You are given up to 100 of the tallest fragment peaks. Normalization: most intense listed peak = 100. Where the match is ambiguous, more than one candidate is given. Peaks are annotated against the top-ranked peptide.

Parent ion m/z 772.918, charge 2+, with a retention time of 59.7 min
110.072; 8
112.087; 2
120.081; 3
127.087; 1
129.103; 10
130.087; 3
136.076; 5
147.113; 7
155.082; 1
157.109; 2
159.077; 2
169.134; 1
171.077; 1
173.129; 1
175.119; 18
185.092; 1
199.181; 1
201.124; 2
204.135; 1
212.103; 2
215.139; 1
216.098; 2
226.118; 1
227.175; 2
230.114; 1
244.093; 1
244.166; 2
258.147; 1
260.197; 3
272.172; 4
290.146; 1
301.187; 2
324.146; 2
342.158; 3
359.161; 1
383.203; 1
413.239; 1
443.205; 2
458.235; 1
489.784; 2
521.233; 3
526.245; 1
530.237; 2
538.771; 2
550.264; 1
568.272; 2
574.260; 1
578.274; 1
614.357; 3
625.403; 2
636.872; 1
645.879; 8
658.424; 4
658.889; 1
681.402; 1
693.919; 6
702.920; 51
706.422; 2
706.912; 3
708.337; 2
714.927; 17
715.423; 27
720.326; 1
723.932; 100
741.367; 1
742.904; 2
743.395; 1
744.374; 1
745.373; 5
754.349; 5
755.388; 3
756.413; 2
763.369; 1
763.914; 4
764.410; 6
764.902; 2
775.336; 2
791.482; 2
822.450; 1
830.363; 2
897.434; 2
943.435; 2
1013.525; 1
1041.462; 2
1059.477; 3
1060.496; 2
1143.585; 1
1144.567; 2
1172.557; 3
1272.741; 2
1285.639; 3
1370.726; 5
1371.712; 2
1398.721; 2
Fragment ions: 147.113 y1; 260.197 y2; 458.235 b4; 830.363 b7; 1059.477 b9; 530.237 b9(2+); 1172.557 b10; 1285.639 b11; 1398.721 b12; 129.103 y1-H2O; 130.087 y1-NH3; 1041.462 b9-H2O; 521.233 b9-H2O(2+); 578.274 b10-NH3(2+); 1144.567 a10; 1370.726 a12; 763.914 precursor-H2O(2+); 764.410 precursor-NH3(2+); 112.087 R-NH3 immonium
Ranked matches:
1) DSVREQDQTLLLK (highly likely)
PTMs: none
Molecular formula: C65H113N19O24
Calculated monoisotopic mass: 1543.8206 Da
Share of listed intensity explained: 15%
Backbone bonds with an ion: 6 of 12
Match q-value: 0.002
Organism: Homo sapiens
Precursor neutral mass: 1543.821 Da
Order taken from the database: D1-R4, E5-D7, Q8-T9

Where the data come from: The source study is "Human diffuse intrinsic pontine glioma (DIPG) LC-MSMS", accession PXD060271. Biological source: Homo sapiens. enzyme=trypsin. Run on Q Exactive HF, fragmented with HCD.